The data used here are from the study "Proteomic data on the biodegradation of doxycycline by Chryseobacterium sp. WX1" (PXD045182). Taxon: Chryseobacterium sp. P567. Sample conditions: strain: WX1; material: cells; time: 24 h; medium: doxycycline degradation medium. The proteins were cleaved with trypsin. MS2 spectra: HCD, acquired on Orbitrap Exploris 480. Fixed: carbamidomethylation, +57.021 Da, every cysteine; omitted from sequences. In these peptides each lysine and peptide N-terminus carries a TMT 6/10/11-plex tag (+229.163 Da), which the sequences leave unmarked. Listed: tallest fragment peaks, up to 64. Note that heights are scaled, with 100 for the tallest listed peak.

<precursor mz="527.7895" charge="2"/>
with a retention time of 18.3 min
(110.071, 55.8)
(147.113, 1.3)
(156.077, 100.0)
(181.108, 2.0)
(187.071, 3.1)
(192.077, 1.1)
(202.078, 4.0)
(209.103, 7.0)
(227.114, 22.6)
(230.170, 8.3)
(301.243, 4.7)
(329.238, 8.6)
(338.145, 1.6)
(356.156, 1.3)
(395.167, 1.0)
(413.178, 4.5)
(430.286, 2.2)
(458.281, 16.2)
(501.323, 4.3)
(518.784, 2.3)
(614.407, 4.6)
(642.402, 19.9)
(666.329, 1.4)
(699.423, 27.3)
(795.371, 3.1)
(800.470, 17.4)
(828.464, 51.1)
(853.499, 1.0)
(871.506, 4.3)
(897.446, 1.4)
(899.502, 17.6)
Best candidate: VEAIGEAH (prob. 0.99)
PTMs: only the fixed ones
Theoretical neutral mass: 1053.5658 Da
Precursor mass error: -1.2 ppm
Matched intensity: 96%
Cleavages seen: 6 of 7
Order not shown by the fragments: A3-I4
Marked peaks:
m/z 110.071: imm. H
m/z 156.077: y1
m/z 187.071: GE internal
m/z 209.103: y2-H2O
m/z 227.114: y2
m/z 230.170: cleaved tag
m/z 301.243: a1
m/z 329.238: b1
m/z 338.145: y3-H2O
m/z 356.156: y3
m/z 395.167: y4-H2O
m/z 413.178: y4
m/z 430.286: a2
m/z 458.281: b2
m/z 501.323: a3
m/z 518.784: prec-H2O^2+
m/z 614.407: a4
m/z 642.402: b4
m/z 699.423: b5
m/z 800.470: a6
m/z 828.464: b6
m/z 871.506: a7
m/z 899.502: b7